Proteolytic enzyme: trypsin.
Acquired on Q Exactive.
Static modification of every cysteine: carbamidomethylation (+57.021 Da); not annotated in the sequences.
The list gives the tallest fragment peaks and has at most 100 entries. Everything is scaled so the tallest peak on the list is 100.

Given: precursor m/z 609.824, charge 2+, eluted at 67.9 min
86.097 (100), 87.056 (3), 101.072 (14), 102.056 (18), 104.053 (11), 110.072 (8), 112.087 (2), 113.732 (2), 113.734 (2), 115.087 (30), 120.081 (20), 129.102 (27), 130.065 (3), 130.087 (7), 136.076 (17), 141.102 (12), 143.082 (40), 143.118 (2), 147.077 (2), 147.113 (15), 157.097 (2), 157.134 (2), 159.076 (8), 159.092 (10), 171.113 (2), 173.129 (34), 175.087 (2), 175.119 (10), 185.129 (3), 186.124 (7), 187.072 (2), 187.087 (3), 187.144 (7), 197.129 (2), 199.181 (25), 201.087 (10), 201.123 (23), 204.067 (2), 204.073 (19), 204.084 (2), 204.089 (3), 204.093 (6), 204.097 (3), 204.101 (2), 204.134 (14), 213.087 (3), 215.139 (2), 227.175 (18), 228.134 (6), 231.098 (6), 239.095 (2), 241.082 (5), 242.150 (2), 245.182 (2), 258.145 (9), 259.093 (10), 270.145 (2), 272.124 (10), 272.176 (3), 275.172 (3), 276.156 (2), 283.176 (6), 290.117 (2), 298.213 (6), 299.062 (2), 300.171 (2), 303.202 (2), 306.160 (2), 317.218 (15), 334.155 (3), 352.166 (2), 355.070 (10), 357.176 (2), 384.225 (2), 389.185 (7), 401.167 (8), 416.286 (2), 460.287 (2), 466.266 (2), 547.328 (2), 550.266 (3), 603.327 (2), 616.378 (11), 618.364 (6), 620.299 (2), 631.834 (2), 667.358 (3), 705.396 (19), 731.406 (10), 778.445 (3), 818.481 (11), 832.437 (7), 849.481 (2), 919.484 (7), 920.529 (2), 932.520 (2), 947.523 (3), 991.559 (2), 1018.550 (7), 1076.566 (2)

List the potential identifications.
AAEEISAMVLGK, 99%

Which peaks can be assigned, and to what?
86.097 is imm. L/I; 102.056 is imm. E; 104.053 is imm. M; 115.087 is a2; 129.102 is y1-H2O; 130.087 is y1-NH3; 143.082 is b2; 147.113 is y1; 186.124 is y2-H2O; 204.134 is y2; 272.124 is b3; 290.117 is int SAM; 317.218 is y3; 389.185 is int SAMV; 401.167 is b4; 416.286 is y4; 547.328 is y5; 618.364 is y6; 705.396 is y7; 818.481 is y8; 947.523 is y9; 1076.566 is y10